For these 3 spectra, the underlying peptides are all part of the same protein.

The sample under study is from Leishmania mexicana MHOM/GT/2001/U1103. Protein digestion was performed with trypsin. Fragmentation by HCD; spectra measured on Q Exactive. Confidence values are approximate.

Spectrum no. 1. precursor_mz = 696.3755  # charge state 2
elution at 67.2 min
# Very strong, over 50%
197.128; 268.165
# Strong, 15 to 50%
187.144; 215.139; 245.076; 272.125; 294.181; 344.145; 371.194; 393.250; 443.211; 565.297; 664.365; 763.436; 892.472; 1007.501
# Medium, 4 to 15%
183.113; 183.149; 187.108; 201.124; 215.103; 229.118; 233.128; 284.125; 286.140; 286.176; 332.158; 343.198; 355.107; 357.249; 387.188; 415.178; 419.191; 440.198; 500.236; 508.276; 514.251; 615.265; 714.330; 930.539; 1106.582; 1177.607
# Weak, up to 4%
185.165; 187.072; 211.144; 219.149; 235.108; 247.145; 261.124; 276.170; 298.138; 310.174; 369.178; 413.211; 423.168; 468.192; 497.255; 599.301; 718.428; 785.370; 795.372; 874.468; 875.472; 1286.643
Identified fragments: 187.108: internal VD-CO, 187.144: a2, 197.128: b2-H2O, 201.124: internal EV-CO, 215.103: internal VD, 215.139: b2, 219.149: internal VF-CO, 229.118: internal EV, 245.076: internal DE, 247.145: internal VF, 268.165: b3-H2O, 272.125: internal VGD, 276.170: y2-H2O, 286.140: internal AVD, 286.176: b3, 294.181: y2, 344.145: internal VDE, 371.194: internal VVGD, 387.188: internal TAVD, 393.250: y3, 419.191: internal GDVF, 443.211: internal VDEV, 508.276: y4, 565.297: y5, 664.365: y6, 763.436: y7, 874.468: y8-H2O, 875.472: y8-H2O M+1, 892.472: y8, 1007.501: y9, 1106.582: y10, 1177.607: y11
Call: LTAVDEVVGDVFK 99%

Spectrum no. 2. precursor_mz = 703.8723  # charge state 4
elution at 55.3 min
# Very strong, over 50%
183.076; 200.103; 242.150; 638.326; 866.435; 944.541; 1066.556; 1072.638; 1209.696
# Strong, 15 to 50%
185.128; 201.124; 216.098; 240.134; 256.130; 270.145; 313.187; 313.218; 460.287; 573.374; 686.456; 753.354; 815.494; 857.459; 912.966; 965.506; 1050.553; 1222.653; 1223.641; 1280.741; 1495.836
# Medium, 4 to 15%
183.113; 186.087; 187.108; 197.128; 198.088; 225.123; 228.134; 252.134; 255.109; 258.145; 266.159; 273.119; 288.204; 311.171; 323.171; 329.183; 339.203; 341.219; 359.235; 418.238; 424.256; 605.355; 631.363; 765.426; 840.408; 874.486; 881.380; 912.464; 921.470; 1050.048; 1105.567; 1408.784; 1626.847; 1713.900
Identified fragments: 183.076: b2-NH3, 183.113: internal LS-H2O, 185.128: internal AL, 186.087: internal QG, 187.108: internal SV, 198.088: internal QS-H2O, 200.103: b2, 201.124: internal LS, 216.098: internal QS, 228.134: internal VQ, 240.134: internal KE-H2O, 242.150: internal QL, 255.109: internal QGS-H2O, 258.145: internal KE, 266.159: internal HK, 273.119: internal QGS, 288.204: y2, 311.171: internal QLS-H2O, 313.187: b3, 329.183: internal QLS, 359.235: y3, 460.287: y4, 573.374: y5, 605.355: y10^2, 686.456: y6, 815.494: y7, 840.408: b9-H2O, 857.459: y15^2, 912.464: y16-H2O^2, 912.966: y16-NH3^2, 921.470: y16^2, 944.541: y8, 1050.048: y19^2, 1050.553: y19^2 M+1, 1072.638: y9, 1105.567: y20-NH3^2, 1209.696: y10, 1280.741: y11, 1408.784: y12, 1495.836: y13, 1626.847: y14, 1713.900: y15
Call: AQLSSVQGSIQSMSQAHKEELLTALR 99%

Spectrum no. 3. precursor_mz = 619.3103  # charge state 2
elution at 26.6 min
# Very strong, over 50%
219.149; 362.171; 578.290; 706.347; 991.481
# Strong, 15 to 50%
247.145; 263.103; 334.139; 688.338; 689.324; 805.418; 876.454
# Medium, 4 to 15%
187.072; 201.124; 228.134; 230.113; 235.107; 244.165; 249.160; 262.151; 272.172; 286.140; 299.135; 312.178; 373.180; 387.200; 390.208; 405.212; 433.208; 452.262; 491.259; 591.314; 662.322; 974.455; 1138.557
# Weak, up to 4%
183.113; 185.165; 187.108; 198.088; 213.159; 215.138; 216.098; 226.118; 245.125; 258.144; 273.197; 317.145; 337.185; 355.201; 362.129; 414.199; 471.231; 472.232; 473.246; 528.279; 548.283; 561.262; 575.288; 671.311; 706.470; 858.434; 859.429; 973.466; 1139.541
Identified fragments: 187.072: internal DA, 198.088: internal QS-H2O, 216.098: internal QS, 219.149: a2, 228.134: internal VQ, 230.113: internal TQ, 235.107: internal FD-CO, 245.125: y2-NH3, 247.145: b2, 262.151: y2, 263.103: internal FD, 286.140: internal DAV, 299.135: internal QST-H2O, 317.145: internal QST, 334.139: internal FDA, 362.171: b3, 373.180: y3-NH3, 390.208: y3, 405.212: a4, 414.199: internal DAVQ, 433.208: b4, 473.246: y4-H2O, 491.259: y4, 561.262: y5-NH3, 578.290: y5, 688.338: y6-H2O, 689.324: y6-NH3, 706.347: y6, 805.418: y7, 859.429: y8-NH3, 876.454: y8, 973.466: y9-H2O, 974.455: y9-NH3, 991.481: y9, 1138.557: y10
Call: VFDAVQSTQSR 99%

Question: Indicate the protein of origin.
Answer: Uncharacterized protein (LMXM_13_1600, E9API4).

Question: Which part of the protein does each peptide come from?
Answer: VFDAVQSTQSR (306-316), LTAVDEVVGDVFK (317-329), AQLSSVQGSIQSMSQAHKEELLTALR (790-815).

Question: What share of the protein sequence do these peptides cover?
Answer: The covered part amounts to 50 of 1212 residues (4%).